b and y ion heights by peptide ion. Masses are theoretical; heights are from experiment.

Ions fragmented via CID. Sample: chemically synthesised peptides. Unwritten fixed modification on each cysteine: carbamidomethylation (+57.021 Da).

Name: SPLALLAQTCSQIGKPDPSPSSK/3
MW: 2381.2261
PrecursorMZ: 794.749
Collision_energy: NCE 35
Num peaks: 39
298.176 5 b3
321.177 1 y3
359.174 2 y7(2+)
369.213 14 b4
407.701 2 y8(2+)
418.230 5 y4
471.748 6 y9(2+)
482.297 26 b5
500.259 12 y10(2+)
505.262 2 y5
556.801 5 y11(2+)
595.381 27 b6
602.314 55 y6
620.830 8 y12(2+)
664.346 11 y13(2+)
666.419 22 b7
717.341 5 y7
744.362 26 y14(2+)
784.927 3 b15(2+)
814.394 24 y8
858.915 45 y16(2+)
890.967 5 b17(2+)
894.433 100 y17(2+)
895.525 39 b9
942.489 9 y9
950.975 85 y18(2+)
983.009 1 b19(2+)
999.511 9 y10
1007.517 58 y19(2+)
1043.036 34 y20(2+)
1055.555 3 b10
1075.052 1 b21(2+)
1099.578 13 y21(2+)
1112.595 2 y11
1118.568 2 b22(2+)
1142.587 3 b11
1270.646 4 b12
1383.730 6 b13
1440.752 4 b14

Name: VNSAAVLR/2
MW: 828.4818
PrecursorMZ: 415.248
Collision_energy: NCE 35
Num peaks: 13
175.119 32 y1
288.203 50 y2
301.151 32 b3
308.692 27 y6(2+)
365.714 23 y7(2+)
372.188 68 b4
387.271 91 y3
443.225 23 b5
458.309 100 y4
529.346 55 y5
542.293 14 b6
616.378 55 y6
655.377 9 b7

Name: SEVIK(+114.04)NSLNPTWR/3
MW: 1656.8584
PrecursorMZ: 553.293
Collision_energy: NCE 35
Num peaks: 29
175.119 2 y1
217.082 18 b2
280.153 4 y4(2+)
316.150 16 b3
337.174 5 y5(2+)
361.198 2 y2
393.211 1 b6(2+)
393.716 2 y6(2+)
429.234 13 b4
436.727 2 b7(2+)
437.233 3 y7(2+)
462.246 4 y3
493.269 10 b8(2+)
494.254 13 y8(2+)
559.299 13 y4
598.817 2 b10(2+)
615.323 31 y9(2+)
649.341 2 b11(2+)
671.372 40 b5
673.342 28 y5
721.399 100 y11(2+)
742.381 4 b12(2+)
785.415 4 b6
786.426 4 y6
872.447 2 b7
873.458 1 y7
985.531 2 b8
987.501 1 y8
1099.574 1 b9

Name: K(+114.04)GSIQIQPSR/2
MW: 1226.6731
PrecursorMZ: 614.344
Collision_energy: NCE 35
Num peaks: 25
175.119 2 y1
262.151 7 y2
300.167 11 b2
314.674 2 b5(2+)
359.204 100 y3
371.216 4 b6(2+)
387.199 7 b3
421.248 1 y7(2+)
435.246 2 b7(2+)
464.764 2 y8(2+)
483.772 5 b8(2+)
487.262 45 y4
493.275 10 y9(2+)
500.283 24 b4
527.288 1 b9(2+)
600.346 34 y5
628.341 11 b5
728.405 34 y6
741.425 37 b6
841.489 15 y7
869.484 92 b7
928.521 16 y8
966.537 7 b8
985.543 9 y9
1053.569 2 b9